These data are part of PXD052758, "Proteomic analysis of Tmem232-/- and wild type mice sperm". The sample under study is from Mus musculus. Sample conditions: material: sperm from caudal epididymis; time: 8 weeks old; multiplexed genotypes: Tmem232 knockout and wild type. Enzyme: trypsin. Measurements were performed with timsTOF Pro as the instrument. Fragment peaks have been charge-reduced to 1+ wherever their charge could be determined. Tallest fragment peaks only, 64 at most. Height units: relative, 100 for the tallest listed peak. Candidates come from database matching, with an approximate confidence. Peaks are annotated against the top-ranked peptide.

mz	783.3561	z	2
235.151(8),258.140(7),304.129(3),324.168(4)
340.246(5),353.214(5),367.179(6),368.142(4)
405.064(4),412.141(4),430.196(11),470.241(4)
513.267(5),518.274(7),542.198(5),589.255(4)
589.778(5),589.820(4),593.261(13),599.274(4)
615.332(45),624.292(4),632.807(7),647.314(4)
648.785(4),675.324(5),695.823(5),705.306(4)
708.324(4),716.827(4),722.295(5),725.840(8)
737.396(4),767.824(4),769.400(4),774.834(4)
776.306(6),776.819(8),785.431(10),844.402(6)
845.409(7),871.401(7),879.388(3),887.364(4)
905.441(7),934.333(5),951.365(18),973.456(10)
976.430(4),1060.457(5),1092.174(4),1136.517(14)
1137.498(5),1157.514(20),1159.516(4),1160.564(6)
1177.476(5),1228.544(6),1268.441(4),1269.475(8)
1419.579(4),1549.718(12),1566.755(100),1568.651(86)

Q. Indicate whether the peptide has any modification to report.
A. No, none.

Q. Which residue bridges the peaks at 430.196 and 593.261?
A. The residue mass of tyrosine (Y) is 163.063, which matches the gap of 163.065.

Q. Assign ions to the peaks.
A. [(518.274, "y4"), (615.332, "y5"), (844.402, "y7"), (973.456, "y8"), (1136.517, "y9"), (632.807, "y10++"), (725.840, "y12++"), (430.196, "b4"), (593.261, "b5"), (722.295, "b6"), (951.365, "b8"), (1177.476, "b10"), (1419.579, "b12"), (258.140, "y2-H2O"), (624.292, "y10-NH3++"), (716.827, "y12-H2O++"), (934.333, "b8-NH3"), (774.834, "precursor-NH3++")]

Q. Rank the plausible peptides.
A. DADKYENDPELEK
Estimated confidence: near certain, 99%

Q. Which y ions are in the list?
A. y4, y5, y7, y8, y9, y10 and y12.